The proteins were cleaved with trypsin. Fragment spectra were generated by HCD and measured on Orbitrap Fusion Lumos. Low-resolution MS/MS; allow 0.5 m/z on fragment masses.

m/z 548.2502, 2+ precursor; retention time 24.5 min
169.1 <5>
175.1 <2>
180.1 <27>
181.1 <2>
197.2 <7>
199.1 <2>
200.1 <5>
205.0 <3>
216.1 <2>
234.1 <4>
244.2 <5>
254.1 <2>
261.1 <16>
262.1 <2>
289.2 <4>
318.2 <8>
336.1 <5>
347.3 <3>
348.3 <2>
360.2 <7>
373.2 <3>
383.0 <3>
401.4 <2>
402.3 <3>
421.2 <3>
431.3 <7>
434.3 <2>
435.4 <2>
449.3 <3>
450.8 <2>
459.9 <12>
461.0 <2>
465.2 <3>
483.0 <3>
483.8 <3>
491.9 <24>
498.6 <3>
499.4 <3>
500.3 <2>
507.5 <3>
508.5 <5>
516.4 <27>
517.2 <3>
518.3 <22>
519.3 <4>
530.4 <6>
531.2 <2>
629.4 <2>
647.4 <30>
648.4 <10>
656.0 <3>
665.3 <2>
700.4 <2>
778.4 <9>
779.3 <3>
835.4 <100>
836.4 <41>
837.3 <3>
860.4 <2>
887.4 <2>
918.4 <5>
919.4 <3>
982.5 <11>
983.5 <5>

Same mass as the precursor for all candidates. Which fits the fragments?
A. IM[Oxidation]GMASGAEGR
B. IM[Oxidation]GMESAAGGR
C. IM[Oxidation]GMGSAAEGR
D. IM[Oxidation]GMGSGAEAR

The answer is IM[Oxidation]GMESAAGGR, option B. Matching b and y ions: 9 for A, 15 for B, 9 for C and 9 for D.

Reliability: very strong, 99%
Ions assigned: 175.1 (y1), 261.1 (b2), 289.2 (y3), 318.2 (b3), 360.2 (y4), 421.2 (a4), 449.3 (b4), 491.9 (y10^2+), 518.3 (y6), 519.3 (y6 isotope), 629.4 (y7-H2O), 647.4 (y7), 648.4 (y7 isotope), 665.3 (b6), 778.4 (y8), 779.3 (y8 isotope), 835.4 (y9), 836.4 (y9 isotope), 982.5 (y10), 983.5 (y10 isotope)